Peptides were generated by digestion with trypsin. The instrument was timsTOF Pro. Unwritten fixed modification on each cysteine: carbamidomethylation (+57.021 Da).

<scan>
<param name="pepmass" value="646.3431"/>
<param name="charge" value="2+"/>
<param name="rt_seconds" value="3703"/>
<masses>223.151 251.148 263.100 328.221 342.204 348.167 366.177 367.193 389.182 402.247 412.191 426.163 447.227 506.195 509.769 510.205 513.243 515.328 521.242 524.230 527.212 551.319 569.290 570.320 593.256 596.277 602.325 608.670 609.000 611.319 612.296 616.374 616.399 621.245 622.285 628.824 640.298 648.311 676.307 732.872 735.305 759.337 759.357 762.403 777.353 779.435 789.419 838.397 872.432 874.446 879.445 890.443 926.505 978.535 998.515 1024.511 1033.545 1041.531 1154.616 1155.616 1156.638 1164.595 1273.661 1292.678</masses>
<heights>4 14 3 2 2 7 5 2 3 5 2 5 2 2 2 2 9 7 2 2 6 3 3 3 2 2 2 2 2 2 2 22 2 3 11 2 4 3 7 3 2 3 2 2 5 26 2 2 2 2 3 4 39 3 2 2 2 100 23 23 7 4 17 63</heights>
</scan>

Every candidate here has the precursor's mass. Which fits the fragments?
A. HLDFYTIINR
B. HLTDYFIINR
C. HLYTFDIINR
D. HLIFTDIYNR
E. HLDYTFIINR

Selected: A, HLDFYTIINR.

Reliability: high
Peaks accounted for: b2 = 251.148; int DF = 263.100; int TII = 328.221; b3-H2O = 348.167; b3 = 366.177; b6^2 = 389.182; y3 = 402.247; int DFY = 426.163; b4 = 513.243; y4 = 515.328; int DFYT = 527.212; y5 = 616.374; a5 = 648.311; b5 = 676.307; b6-H2O = 759.337; b6 = 777.353; y6 = 779.435; b7-H2O = 872.432; b7 = 890.443; y7 = 926.505; y8-NH3 = 1024.511; y8 = 1041.531; y9 = 1154.616; y9 isotope = 1155.616